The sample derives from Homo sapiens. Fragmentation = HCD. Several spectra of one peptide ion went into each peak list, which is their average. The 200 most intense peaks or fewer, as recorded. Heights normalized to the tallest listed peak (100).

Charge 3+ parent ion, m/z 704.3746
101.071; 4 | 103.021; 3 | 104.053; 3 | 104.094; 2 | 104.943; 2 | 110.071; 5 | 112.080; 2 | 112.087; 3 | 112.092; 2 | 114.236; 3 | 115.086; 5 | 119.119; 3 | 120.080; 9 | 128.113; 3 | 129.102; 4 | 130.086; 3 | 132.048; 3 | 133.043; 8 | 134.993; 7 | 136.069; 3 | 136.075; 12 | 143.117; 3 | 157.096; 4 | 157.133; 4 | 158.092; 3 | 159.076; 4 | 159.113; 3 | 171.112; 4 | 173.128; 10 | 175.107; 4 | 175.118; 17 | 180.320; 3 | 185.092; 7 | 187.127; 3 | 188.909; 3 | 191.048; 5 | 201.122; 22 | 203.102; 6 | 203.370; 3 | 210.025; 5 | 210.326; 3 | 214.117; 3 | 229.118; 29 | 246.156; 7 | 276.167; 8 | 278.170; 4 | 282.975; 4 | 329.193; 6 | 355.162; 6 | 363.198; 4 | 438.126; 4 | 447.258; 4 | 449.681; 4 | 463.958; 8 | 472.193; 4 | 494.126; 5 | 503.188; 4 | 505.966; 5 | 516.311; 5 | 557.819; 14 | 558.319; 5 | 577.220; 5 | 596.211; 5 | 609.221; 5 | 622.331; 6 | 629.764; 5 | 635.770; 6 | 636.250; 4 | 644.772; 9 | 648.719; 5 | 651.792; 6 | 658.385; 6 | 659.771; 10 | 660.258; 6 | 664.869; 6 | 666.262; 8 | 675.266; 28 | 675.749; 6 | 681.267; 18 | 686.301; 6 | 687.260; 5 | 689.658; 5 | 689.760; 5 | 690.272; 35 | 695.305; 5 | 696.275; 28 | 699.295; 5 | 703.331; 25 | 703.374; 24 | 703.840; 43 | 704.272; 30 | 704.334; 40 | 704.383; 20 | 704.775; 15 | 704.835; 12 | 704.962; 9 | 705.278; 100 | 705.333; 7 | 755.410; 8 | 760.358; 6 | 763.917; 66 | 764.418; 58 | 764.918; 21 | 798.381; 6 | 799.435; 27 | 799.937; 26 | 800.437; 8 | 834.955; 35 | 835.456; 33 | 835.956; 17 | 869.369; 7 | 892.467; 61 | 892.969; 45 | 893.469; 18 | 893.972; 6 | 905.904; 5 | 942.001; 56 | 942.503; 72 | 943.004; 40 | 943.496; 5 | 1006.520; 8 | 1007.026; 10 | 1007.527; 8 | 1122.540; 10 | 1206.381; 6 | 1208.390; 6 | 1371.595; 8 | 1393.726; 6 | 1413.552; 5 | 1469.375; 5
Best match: VEVDAAPTVDLNRVLNETR
Match confidence: 99%
Modified residues: none
Calculated mass: 2110.1018 Da
Bond coverage: 10 of 18
Protein match: Keratin, type I cuticular Ha1 (KRT31, Q15323)
Residues: 211-229
Organism: Homo sapiens
Labelled peaks: R-NH3 immonium (112.087), y1-NH3 (158.092), y1 (175.118), a2 (201.122), b2 (229.118), y2 (276.167), int. DAAP (355.162), y9++ (557.819), y9++ isotope (558.319), y11++ (664.869), precursor+++ (704.383), y13-NH3++ (755.410), y13++ (763.917), y13++ isotope (764.418), y13++ 2nd isotope (764.918), y14++ (799.435), y14++ isotope (799.937), y14++ 2nd isotope (800.437), y15++ (834.955), y15++ isotope (835.456), y15++ 2nd isotope (835.956), y16++ (892.467), y16++ isotope (892.969), y16++ 2nd isotope (893.469), y16++ 3rd isotope (893.972), y17++ (942.001), y17++ isotope (942.503), y17++ 2nd isotope (943.004), y17++ 3rd isotope (943.496), y18++ (1006.520), y18++ isotope (1007.026), y18++ 2nd isotope (1007.527)